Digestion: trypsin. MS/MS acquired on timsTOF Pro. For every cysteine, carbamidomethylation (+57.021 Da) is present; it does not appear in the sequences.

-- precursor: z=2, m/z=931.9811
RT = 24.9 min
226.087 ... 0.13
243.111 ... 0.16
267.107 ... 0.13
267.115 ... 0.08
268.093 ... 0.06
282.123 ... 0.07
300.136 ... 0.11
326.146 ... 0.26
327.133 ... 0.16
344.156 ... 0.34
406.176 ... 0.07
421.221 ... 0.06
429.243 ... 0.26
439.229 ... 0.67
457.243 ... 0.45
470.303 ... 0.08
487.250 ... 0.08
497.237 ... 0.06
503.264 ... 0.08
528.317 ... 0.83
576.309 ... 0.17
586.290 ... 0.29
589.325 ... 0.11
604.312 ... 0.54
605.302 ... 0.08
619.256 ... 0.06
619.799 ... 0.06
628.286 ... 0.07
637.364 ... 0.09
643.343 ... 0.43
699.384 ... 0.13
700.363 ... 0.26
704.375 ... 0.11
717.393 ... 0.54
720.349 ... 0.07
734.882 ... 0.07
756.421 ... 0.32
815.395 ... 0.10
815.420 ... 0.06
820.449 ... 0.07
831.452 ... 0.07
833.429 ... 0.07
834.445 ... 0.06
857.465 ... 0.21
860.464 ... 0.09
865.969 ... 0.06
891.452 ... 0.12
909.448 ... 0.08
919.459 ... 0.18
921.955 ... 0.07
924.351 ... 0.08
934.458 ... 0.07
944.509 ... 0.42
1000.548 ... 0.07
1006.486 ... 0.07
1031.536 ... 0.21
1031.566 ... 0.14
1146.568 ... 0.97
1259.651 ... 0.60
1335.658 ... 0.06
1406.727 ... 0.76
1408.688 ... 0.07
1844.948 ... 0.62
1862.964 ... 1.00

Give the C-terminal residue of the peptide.
Residue: lysine (K).

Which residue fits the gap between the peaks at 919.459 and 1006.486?
The two peaks differ by 87.027; this matches serine (S), residue mass 87.032.

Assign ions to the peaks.
parent 1862.96; y11 1146.57; y5 528.32; y13 1406.73; b4-H2O 439.23; y12 1259.65; b5 604.31; b6 717.39; b4 457.24; y6 643.34; y9 944.51; b3 344.16; y7 756.42; b5-H2O 586.29; b3-H2O 326.15; y8++ 429.24; b6-NH3 700.36; y8 857.47; y10 1031.54; b8 919.46; b2 243.11; b3-NH3 327.13; b6-H2O 699.38; b7-NH3 815.40; b9 1006.49; b12 1335.66

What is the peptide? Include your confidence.
1. NQTIFIDSSTIDPNVAK: firm, 99%

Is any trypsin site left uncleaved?
None were missed.

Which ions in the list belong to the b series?
b2, b3, b4, b5, b6, b8, b9 and b12.